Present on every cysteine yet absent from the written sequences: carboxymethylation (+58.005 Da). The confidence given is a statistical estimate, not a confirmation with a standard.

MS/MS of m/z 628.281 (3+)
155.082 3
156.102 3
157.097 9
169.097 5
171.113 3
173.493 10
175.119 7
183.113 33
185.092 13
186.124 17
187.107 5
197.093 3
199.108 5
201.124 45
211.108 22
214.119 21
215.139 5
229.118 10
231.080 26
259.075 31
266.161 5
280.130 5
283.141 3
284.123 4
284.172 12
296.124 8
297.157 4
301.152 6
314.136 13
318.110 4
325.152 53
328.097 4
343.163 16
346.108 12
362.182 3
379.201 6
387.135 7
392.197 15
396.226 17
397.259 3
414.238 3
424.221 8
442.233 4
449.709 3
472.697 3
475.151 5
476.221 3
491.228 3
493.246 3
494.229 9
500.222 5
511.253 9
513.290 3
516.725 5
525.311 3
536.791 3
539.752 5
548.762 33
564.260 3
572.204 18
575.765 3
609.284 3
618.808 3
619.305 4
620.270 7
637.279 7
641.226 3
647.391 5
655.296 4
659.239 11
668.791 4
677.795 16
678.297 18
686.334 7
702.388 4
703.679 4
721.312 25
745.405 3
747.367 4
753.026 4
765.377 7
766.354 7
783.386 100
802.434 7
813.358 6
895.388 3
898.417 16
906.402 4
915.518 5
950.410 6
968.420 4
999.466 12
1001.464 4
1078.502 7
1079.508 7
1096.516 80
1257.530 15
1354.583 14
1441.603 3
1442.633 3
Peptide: EVNVSPCPTDPCQLHK, 0.99
Calculated mass: 1881.8237 Da
Bonds covered: 13 of 15
Protein match: NPC intracellular cholesterol transporter 2 (Npc2, Q9Z0J0)
Residues: 36-51
Observed mass: 1881.821 Da
Residues whose order the peaks leave open: E1-V2, H15-K16
Annotated peaks:
ion	m/z
y2	284.172
y3	397.259
y4	525.311
y5	686.334
y6	783.386
y6^2+	392.197
y7	898.417
y7^2+	449.709
y8	999.466
y9	1096.516
y9^2+	548.762
y10	1257.530
y11	1354.583
y11^2+	677.795
y12	1441.603
y12^2+	721.312
b2	229.118
b3	343.163
b4	442.233
y2-18	266.161
y6-17	766.354
y8-18^2+	491.228
y9-18	1078.502
y9-18^2+	539.752
y10-18^2+	620.270
y11-18^2+	668.791
b2-18	211.108
b3-18	325.152
b4-18	424.221
b5-18	511.253
a2	201.124
a4	414.238
int SP-28	157.097
int VS-18	169.097
int PT-28	171.113
int SP	185.092
int VN-28	186.124
int VS	187.107
int PT	199.108
int VN	214.119
int PC-28	231.080
int PC	259.075
int NVS-18	283.141
int PTD-18	296.124
int NVS	301.152
int PTD	314.136
int SPC-18	328.097
int SPC	346.108
int PCQ	387.135
int CPTD	475.151
int PCQL	500.222
int PCPTD	572.204
int PCQLH	637.279
y11^2+ isotope	678.297
y9-18 isotope	1079.508

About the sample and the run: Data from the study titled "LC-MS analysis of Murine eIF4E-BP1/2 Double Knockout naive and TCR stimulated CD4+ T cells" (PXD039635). Sample species: Mus musculus. Sample conditions: material: CD4+ T cells. Proteolytic enzyme: trypsin. Spectra from Orbitrap Fusion.